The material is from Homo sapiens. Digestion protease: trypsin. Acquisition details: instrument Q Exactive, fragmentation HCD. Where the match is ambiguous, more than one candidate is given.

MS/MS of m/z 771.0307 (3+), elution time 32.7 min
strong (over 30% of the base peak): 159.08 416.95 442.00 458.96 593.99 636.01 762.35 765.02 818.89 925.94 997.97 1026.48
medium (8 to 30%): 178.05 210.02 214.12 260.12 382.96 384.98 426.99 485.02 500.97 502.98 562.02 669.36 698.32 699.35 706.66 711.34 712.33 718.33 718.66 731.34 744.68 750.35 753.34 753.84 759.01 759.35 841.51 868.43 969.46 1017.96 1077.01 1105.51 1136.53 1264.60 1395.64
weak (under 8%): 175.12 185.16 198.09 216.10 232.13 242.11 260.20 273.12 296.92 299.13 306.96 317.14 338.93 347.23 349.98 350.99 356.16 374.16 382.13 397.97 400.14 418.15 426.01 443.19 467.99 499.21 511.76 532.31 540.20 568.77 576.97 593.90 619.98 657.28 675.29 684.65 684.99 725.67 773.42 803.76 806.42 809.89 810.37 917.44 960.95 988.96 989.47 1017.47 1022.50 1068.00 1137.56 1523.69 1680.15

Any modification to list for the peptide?
None.

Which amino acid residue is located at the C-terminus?
K = lysine.

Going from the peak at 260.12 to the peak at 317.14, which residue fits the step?
A residue mass of 57.02, that of glycine (G), matches the observed gap of 57.02.

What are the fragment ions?
y2 (260.20) | y3 (347.23) | y5 (532.31) | y6 (669.36) | y7 (806.42) | y9 (1022.50) | y9(2+) (511.76) | y10 (1136.53) | y10(2+) (568.77) | y11 (1264.60) | y12 (1395.64) | y12(2+) (698.32) | y13 (1523.69) | y13(2+) (762.35) | y14(2+) (818.89) | y15(2+) (868.43) | y16(2+) (925.94) | y17(2+) (969.46) | y18(2+) (997.97) | y19(2+) (1026.48) | y20(2+) (1077.01) | y20(3+) (718.33) | y21(2+) (1105.51) | b2 (159.08) | b3 (260.12) | b4 (317.14) | b5 (374.16) | b8 (675.29) | y8-H2O (917.44) | y13-H2O(2+) (753.34) | y13-NH3(2+) (753.84) | y14-H2O(2+) (809.89) | y14-NH3(2+) (810.37) | y17-NH3(2+) (960.95) | y18-H2O(2+) (988.96) | y19-H2O(2+) (1017.47) | y19-NH3(2+) (1017.96) | y20-H2O(2+) (1068.00) | b3-H2O (242.11) | b4-H2O (299.13) | b5-H2O (356.16) | b6-H2O (443.19) | b8-H2O (657.28) | a3 (232.13) | p-H2O(3+) (765.02) | int QS-H2O (198.09) | int QS (216.10) | int GQS (273.12)

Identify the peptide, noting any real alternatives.
- TGTGGSDVLQMQNSEHHGQSIK | secure